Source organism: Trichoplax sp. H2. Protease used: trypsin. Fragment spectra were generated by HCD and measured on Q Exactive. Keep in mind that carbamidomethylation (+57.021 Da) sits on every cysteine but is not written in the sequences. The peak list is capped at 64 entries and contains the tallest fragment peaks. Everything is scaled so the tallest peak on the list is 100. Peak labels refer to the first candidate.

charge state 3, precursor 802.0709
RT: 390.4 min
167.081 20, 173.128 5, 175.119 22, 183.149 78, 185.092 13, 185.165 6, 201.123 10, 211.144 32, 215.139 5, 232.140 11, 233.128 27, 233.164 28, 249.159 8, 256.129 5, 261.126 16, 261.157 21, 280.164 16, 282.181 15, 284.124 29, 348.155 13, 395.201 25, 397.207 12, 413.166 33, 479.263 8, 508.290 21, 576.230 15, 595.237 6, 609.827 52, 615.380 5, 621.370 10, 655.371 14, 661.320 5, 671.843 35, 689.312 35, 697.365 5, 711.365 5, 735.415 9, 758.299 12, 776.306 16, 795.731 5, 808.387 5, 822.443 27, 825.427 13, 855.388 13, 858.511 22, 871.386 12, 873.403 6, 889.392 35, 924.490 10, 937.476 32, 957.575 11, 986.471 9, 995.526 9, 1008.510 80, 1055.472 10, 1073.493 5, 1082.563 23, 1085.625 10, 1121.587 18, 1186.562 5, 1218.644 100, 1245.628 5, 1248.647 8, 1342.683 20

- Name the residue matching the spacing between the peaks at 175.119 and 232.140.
  The interval measures 57.021 and matches glycine (G), residue mass 57.021.

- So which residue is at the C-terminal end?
  Arginine, written R.

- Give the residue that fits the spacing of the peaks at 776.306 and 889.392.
  A residue mass of 113.084, that of leucine or isoleucine (L/I), matches the observed gap of 113.086.

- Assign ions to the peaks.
  * 175.119 = y1 +R
* 232.140 = y2 +G
* 395.201 = y3 +Y
* 508.290 = y4 +L
* 621.370 = y5 +L
* 735.415 = y6 +N
* 822.443 = y7 +S
* 937.476 = y8 +D
* 1008.510 = y9 +A
* 1121.587 = y10 +I
* 1218.644 = y11 +P
* 609.827 = y11²⁺
* 776.306 = b7
* 889.392 = b8 +L
* 1186.562 = b11 +PSI
* 595.237 = b6-H2O
* 758.299 = b7-H2O
* 871.386 = b8-H2O
* 1055.472 = b10-H2O
* 167.081 = internal PS-H2O
* 173.128 = internal SI-CO
* 183.149 = internal LP-CO
* 185.092 = internal PS
* 201.123 = internal SI
* 211.144 = internal LP
* 282.181 = internal PIA
* 284.124 = internal PGE
* 397.207 = internal PIAD
* 413.166 = internal PGEE
* 576.230 = internal PGEEY
* 689.312 = internal PGEEYL

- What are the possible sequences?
  EAPGEEYLPSIPIADSNLLYGR
How sure: confident
Alternative assignments: none close

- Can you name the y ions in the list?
  y1, y2, y3, y4, y5, y6, y7, y8, y9, y10 and y11.

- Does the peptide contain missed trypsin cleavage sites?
  No missed cleavages.

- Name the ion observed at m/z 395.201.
  m/z 395.201 is y3: the last 3 residues (YGR), charge 1+.